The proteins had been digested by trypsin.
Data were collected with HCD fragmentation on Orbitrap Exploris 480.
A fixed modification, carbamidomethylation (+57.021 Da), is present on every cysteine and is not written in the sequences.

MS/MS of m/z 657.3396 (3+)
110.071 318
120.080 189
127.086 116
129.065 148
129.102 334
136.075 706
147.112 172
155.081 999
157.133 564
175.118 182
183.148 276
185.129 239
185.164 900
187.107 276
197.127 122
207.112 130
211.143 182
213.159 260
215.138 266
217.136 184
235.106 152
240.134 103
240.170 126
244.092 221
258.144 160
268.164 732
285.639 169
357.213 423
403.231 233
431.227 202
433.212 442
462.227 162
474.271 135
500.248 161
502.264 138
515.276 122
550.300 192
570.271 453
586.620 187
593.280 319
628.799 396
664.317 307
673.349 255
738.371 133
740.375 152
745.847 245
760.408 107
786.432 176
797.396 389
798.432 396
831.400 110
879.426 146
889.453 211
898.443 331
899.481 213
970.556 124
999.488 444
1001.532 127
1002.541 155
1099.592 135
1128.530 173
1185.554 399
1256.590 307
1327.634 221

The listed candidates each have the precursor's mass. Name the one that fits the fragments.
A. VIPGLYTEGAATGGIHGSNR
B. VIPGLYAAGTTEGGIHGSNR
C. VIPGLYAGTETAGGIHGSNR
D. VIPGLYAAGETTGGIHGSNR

D
Matched ions (b and y): 13 for A, 17 for B, 15 for C and 19 for D.

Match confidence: 99%
Assigned peaks:
* 110.071 = immonium H
* 127.086 = int PG-CO
* 136.075 = immonium Y
* 155.081 = int PG
* 175.118 = y1
* 183.148 = int IP-CO
* 185.164 = a2
* 207.112 = int YA-CO
* 211.143 = int IP
* 213.159 = b2
* 235.106 = int YA
* 268.164 = int IPG
* 285.639 = y5^2+
* 431.227 = int PGLY
* 433.212 = y4
* 500.248 = y10^2+
* 502.264 = int PGLYA
* 570.271 = y5
* 586.620 = y18^3+
* 593.280 = y12^2+
* 628.799 = y13^2+
* 664.317 = y14^2+
* 740.375 = y7
* 745.847 = y15^2+
* 797.396 = y8
* 879.426 = y18^2+
* 898.443 = y9
* 999.488 = y10
* 1128.530 = y11
* 1185.554 = y12
* 1256.590 = y13
* 1327.634 = y14
Probably co-isolated: GADVALIGTPDGVK (2+, m/z 656.86): b2 129.065, y1 147.112, b3 244.092, y5 515.276, y7 673.349, y8 786.432, b9 798.432, y10 970.556